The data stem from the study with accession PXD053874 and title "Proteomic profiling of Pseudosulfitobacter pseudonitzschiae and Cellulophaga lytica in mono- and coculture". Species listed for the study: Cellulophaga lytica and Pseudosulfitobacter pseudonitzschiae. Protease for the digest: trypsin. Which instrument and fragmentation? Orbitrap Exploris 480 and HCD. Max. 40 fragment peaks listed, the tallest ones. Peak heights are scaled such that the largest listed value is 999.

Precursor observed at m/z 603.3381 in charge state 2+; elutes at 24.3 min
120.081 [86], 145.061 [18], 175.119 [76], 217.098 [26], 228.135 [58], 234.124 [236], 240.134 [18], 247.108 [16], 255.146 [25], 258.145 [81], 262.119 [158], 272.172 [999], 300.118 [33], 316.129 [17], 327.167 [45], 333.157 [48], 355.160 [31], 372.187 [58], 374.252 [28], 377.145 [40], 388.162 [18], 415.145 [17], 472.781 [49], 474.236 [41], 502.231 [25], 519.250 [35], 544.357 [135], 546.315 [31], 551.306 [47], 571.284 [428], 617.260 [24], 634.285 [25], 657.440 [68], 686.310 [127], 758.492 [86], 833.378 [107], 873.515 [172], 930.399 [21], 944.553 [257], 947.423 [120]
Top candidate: NFADTIGIAKR [0.99]
Modified residues: none | Formula: C53H88N16O16 | Calculated monoisotopic mass: 1204.6564 Da | Precursor mass error: +4.3 ppm | Backbone bonds with an ion: 8 of 10 | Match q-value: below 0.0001 | Protein match: Glutamine--tRNA ligase (Celly_1323, F0RHA9) | Residues: 310-320 | Organism: Cellulophaga lytica | Precursor neutral mass: 1204.662 Da | Residues whose order the peaks leave open: G7-I8, A9-K10
Peaks accounted for: 175.119 [y1] | 374.252 [y3] | 544.357 [y5] | 657.440 [y6] | 758.492 [y7] | 873.515 [y8] | 944.553 [y9] | 472.781 [y9^2+] | 546.315 [y10^2+] | 262.119 [b2] | 333.157 [b3] | 316.129 [b3-NH3] | 234.124 [a2] | 120.081 [immonium F]
Probably mixed in: SGINFDPSDPR, 2+, precursor 602.78. Ions: 145.061 [b2] | 258.145 [b3] | 272.172 [y2] | 372.187 [b4] | 571.284 [y5] | 634.285 [b6] | 686.310 [y6] | 833.378 [y7] | 947.423 [y8]